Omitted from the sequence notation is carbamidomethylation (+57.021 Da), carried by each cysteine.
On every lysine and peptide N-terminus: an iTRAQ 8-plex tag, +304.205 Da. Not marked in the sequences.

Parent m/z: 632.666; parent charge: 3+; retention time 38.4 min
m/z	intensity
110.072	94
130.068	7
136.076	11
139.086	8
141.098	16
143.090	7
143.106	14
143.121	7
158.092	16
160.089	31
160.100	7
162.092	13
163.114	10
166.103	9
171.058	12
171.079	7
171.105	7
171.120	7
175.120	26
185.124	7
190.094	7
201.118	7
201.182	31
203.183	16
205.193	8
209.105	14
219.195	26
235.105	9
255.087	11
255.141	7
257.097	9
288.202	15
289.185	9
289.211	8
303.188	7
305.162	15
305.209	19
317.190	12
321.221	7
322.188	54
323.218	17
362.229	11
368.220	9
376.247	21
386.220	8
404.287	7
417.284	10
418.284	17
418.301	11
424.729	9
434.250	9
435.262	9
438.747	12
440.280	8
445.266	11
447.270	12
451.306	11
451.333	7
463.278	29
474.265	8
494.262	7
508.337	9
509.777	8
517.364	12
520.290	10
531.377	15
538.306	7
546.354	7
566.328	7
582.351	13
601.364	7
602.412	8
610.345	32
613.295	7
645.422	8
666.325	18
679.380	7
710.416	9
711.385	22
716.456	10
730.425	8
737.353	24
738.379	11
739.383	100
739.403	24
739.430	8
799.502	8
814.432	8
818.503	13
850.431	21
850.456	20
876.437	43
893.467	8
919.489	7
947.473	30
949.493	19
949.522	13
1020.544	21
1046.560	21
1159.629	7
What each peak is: {"y1": 175.12, "y2": 322.19, "y6": 666.33, "y7": 737.35, "y8": 850.43, "y9": 949.52, "y10": 1020.54, "b1": 362.23, "b2": 463.28, "b3": 610.35, "b4": 739.40, "b5": 876.44, "b6": 947.47, "b7": 1046.56, "b8": 1159.63, "y1-NH3": 158.09, "y2-NH3": 305.16, "b2-H2O": 445.27, "a3": 582.35, "a6": 919.49, "immonium H": 110.07, "tag ion": 305.21}
Call: GTFEHAVLAAGTDFR (0.99)
PTMs: only the fixed ones
Chemical formula: C78[13C]7H130N23[15N]O25
Calculated mass: 1894.9844 Da
Explained intensity: 37%
Protein match: Pre-mRNA-processing factor 39 (Prpf39, Q8K2Z2)
Protein positions: 188-202
Measured neutral mass: 1894.976 Da

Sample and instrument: This one is from Mus musculus. The digest was prepared with trypsin. Source instrument: TripleTOF 5600.